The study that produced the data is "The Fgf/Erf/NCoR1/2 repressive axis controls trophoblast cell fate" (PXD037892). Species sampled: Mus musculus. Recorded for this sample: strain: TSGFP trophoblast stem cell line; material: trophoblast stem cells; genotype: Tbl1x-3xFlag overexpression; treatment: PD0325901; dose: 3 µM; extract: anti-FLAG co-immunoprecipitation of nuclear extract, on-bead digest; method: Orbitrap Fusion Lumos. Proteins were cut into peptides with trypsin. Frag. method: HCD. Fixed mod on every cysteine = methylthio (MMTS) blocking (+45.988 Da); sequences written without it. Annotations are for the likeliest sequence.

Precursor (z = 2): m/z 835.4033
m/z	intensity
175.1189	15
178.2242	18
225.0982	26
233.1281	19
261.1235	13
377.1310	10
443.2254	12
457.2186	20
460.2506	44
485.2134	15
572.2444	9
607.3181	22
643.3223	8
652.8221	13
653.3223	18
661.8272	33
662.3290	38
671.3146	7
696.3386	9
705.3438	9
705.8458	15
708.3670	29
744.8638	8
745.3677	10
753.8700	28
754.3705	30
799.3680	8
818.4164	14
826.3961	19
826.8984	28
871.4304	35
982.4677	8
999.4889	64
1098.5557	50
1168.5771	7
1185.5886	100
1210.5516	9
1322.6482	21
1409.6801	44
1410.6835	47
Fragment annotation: y1 175.12; y4 460.25; y5 607.32; y6 708.37; y7 871.43; y8 999.49; y9 1098.56; y10 1185.59; y11 1322.65; y11(2+) 661.83; y12 1409.68; y12(2+) 705.34; y13(2+) 753.87; b2 261.12; b4 485.21; b5 572.24; b6 671.31; b7 799.37; b10 1210.55; y4-17 443.23; y8-17 982.47; y11-18(2+) 652.82; y12-18(2+) 696.34; y13-18(2+) 744.86; a2 233.13; a4 457.22; a6 643.32; p-18(2+) 826.40; int(SH) 225.10; y11-18(2+) iso1 653.32; y11(2+) iso1 662.33; y12(2+) iso1 705.85; y13-18(2+) iso1 745.37; y13(2+) iso1 754.37; p-18(2+) iso1 826.90; y12 iso1 1410.68
Putative IDs:
#1 YPSHSVQYTFPSTR	almost certain
Modifications: none; Chemical formula: C76H108N20O23; Calculated monoisotopic mass: 1668.7896 Da; Share of listed intensity explained: 95%; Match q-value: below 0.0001; Protein match: Nuclear receptor corepressor 1 (Ncor1, Q5RIM6); Taxon: Mus musculus; Precursor neutral mass: 1668.792 Da; Order not fixed by the main ion series: P11-T13